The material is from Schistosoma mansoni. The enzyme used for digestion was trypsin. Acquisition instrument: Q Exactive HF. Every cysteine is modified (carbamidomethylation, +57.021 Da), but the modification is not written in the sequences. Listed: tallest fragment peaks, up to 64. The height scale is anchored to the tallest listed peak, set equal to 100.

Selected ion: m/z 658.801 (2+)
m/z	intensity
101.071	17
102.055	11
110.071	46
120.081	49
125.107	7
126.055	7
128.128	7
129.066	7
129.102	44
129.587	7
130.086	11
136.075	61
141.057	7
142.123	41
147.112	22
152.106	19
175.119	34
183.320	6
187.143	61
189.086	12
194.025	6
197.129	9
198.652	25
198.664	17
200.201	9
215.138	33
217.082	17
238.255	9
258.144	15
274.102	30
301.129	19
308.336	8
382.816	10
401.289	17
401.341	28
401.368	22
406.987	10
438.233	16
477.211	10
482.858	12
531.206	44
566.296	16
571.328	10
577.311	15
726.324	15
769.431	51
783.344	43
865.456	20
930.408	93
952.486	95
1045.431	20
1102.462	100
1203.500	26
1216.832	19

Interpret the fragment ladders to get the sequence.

For precursor m/z 658.801 and charge 2+: neutral mass 1315.587 Da.

Series: y; read from: C-terminus; start: water plus a proton (19.018):
y1 147.112: +128.094 = K
y3 438.233: +291.121 = a gap, perhaps Q + Y
y4 566.296: +128.063 = Q
y5 726.324: +160.028 = C(+57.02)
y6 783.344: +57.020 = G
y7 930.408: +147.064 = F
y8 1045.431: +115.023 = D
y9 1102.462: +57.031 = G
y10 1203.500: +101.038 = T
Step from the last y ion to MH+: 113.09 = L/I

From these steps alone: LTGDFGCQ{291.121}K. Any L could be I.

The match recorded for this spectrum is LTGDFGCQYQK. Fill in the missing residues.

YQ weighs 291.122, for the gap of 291.121.
Its calculated mass is 1315.587 Da, and the precursor gives 1315.587.

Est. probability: 99%
Peak identities: {"y1+": 147.11, "y3+": 438.23, "y4+": 566.30, "y5+": 726.32, "y6+": 783.34, "y7+": 930.41, "y8+": 1045.43, "y9+": 1102.46, "y10+": 1203.50, "b2+": 215.14, "y1-H2O+": 129.10, "y1-NH3+": 130.09, "y2-NH3+": 258.14, "b2-H2O+": 197.13, "a2+": 187.14, "int. TGD": 274.10, "imm. Q": 101.07, "imm. F": 120.08, "imm. Y": 136.08}